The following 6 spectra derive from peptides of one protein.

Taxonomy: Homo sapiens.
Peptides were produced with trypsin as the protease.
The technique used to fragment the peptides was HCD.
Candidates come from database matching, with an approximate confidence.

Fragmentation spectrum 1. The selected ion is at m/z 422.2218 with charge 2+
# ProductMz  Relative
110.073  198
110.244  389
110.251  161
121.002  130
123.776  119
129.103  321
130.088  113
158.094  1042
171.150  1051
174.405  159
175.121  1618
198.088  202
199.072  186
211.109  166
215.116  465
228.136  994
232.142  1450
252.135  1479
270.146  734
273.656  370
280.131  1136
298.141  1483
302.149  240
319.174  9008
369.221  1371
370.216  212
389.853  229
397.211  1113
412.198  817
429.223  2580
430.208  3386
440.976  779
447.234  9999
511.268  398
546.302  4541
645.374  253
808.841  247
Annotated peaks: y1 (175.121), y2 (232.142), y3 (319.174), y4 (447.234), y5 (546.302), y5++ (273.656), y6 (645.374), b2 (199.072), b3 (298.141), b4 (397.211), y1-NH3 (158.094), y2-NH3 (215.116), y3-NH3 (302.149), y4-H2O (429.223), y4-NH3 (430.208), b3-H2O (280.131), a3 (270.146), int. VQ (228.136)
First choice: [Gln->pyro-Glu]-QSVVQSGR [near certain, 99%]

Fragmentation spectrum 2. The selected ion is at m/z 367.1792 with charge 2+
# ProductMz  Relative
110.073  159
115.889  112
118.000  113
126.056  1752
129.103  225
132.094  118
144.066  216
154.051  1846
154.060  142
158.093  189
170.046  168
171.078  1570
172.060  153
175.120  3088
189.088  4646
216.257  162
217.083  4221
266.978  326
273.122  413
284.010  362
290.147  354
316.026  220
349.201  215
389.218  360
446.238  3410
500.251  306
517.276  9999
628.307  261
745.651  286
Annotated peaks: y1 (175.120), y2 (290.147), y3 (389.218), y4 (446.238), y5 (517.276), b2 (217.083), y1-NH3 (158.093), y2-NH3 (273.122), y5-NH3 (500.251), y6-H2O (628.307), a2 (189.088)
First choice: SEAGVDR [near certain, 99%]

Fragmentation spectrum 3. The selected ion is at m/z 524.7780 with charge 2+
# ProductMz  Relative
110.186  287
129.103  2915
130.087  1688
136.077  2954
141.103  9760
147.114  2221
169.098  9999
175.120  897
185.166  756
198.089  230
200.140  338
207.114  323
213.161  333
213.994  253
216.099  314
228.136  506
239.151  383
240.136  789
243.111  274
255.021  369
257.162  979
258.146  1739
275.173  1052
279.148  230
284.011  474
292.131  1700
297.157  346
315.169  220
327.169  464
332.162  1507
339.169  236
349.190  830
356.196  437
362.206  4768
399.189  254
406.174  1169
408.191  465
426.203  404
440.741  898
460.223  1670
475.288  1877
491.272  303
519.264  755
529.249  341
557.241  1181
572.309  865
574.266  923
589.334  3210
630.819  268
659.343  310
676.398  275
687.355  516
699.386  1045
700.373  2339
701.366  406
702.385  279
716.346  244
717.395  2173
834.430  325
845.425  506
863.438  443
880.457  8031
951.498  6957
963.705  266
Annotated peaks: y1 (147.114), y2 (275.173), y3 (362.206), y4 (475.288), y5 (589.334), y6 (717.395), y7 (880.457), y8 (951.498), b2 (169.098), b3 (332.162), b4 (460.223), b5 (574.266), b6 (687.355), y1-H2O (129.103), y1-NH3 (130.087), y2-H2O (257.162), y2-NH3 (258.146), y5-NH3 (572.309), y6-H2O (699.386), y6-NH3 (700.373), y7-NH3 (863.438), b5-NH3 (557.241), a2 (141.103), int. SQ-H2O (198.089), int. NL-CO (200.140), int. SQ (216.099), int. NL (228.136), int. QN (243.111), int. YQ (292.131), int. NLS-H2O (297.157), int. NLS (315.169), int. QNL (356.196), int. YQN (406.174), Y immonium (136.077)
First choice: PAYQNLSQK [near certain, 99%]

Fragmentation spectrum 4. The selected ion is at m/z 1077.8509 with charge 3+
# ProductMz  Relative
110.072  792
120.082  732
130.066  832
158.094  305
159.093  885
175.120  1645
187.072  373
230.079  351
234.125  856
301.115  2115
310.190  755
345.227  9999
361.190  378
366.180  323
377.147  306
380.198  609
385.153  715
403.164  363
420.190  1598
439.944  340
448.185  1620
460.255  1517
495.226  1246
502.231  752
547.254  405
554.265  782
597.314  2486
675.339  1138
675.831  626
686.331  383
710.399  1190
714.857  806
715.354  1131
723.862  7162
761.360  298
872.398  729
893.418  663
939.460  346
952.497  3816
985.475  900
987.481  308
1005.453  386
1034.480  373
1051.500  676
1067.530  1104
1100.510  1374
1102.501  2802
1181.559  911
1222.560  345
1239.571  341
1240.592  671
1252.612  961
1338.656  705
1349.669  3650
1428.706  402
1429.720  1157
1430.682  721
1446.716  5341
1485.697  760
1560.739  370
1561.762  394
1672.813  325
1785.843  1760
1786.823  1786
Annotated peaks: y1 (175.120), y3 (345.227), y4 (460.255), y5 (597.314), y6 (710.399), y8 (952.497), y9 (1067.530), y11 (1252.612), y12 (1349.669), y12++ (675.339), y13 (1446.716), y13++ (723.862), b2 (187.072), b3 (301.115), b4 (448.185), b5 (547.254), b8 (872.398), b9 (985.475), b10 (1100.510), b13 (1485.697), b15 (1785.843), b15++ (893.418), y1-NH3 (158.094), y13-H2O (1428.706), y13-H2O++ (714.857), y13-NH3++ (715.354), y21-NH3++ (1240.592), b12-H2O (1338.656), a4 (420.190), int. DN (230.079), int. NFV (361.190), int. HLD (366.180), int. DNF (377.147), int. NPPA (380.198), int. PPAND (495.226), H immonium (110.072), F immonium (120.082), W immonium (159.093)
First choice: ADNFVSTHLDKQEWNPPANDNQLHDGLR [near certain, 99%]

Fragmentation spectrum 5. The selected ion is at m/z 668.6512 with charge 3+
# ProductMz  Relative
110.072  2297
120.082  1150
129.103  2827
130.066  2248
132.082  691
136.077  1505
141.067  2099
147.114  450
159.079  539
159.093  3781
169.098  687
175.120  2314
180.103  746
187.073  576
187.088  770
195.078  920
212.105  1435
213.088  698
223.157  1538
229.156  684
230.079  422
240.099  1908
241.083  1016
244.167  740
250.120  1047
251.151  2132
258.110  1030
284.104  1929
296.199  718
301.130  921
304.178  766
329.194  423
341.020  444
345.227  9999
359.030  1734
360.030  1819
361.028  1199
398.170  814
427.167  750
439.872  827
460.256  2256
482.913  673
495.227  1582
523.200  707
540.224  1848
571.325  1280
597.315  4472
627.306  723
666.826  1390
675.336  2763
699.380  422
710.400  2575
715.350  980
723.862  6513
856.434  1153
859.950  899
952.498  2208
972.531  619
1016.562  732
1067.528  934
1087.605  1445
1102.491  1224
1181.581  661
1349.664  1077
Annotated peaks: y1 (175.120), y3 (345.227), y4 (460.256), y5 (597.315), y6 (710.400), y8 (952.498), y9 (1067.528), y10 (1181.581), y12 (1349.664), y12++ (675.336), y13++ (723.862), b2 (258.110), y12-NH3++ (666.826), y13-NH3++ (715.350), b2-H2O (240.099), b2-NH3 (241.083), b3-NH3 (427.167), b4-H2O (540.224), int. PA (169.098), int. NP (212.105), int. LH-CO (223.157), int. ND (230.079), int. LH (251.151), int. WN (301.130), int. PAND (398.170), H immonium (110.072), W immonium (159.093)
First choice: QEWNPPANDNQLHDGLR [near certain, 99%]

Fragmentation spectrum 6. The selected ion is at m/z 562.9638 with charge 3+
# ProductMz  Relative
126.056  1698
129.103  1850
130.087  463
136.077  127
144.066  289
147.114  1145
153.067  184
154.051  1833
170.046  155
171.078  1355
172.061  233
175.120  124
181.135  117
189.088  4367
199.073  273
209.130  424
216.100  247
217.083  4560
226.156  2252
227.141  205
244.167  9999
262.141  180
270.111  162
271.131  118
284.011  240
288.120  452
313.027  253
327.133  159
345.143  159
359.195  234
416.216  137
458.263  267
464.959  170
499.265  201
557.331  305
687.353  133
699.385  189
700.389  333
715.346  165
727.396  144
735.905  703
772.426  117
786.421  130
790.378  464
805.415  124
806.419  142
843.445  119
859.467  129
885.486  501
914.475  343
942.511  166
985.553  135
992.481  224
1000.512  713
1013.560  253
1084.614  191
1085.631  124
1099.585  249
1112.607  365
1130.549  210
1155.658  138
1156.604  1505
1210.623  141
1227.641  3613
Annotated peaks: y1 (147.114), y2 (244.167), y3 (359.195), y4 (458.263), y5 (557.331), y7 (772.426), y13++ (700.389), y14++ (735.905), b2 (217.083), b3 (288.120), b4 (345.143), b7 (715.346), b11 (1130.549), y1-H2O (129.103), y1-NH3 (130.087), y2-H2O (226.156), y2-NH3 (227.141), y14-NH3++ (727.396), b2-H2O (199.073), b3-H2O (270.111), b4-H2O (327.133), a2 (189.088), int. SQ (216.100), int. ISSQ (416.216)
First choice: SEAGVDRISSQVVDPK [near certain, 99%]

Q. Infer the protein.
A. Biorientation of chromosomes in cell division protein 1-like 2 (BOD1L2, Q8IYS8).

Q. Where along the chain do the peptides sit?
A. PAYQNLSQK (67-75), ADNFVSTHLDKQEWNPPANDNQLHDGLR (76-103), QEWNPPANDNQLHDGLR (87-103), QSVVQSGR (104-111), SEAGVDR (112-118), SEAGVDRISSQVVDPK (112-127).

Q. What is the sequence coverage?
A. covered=61; length=172 residues; coverage=35%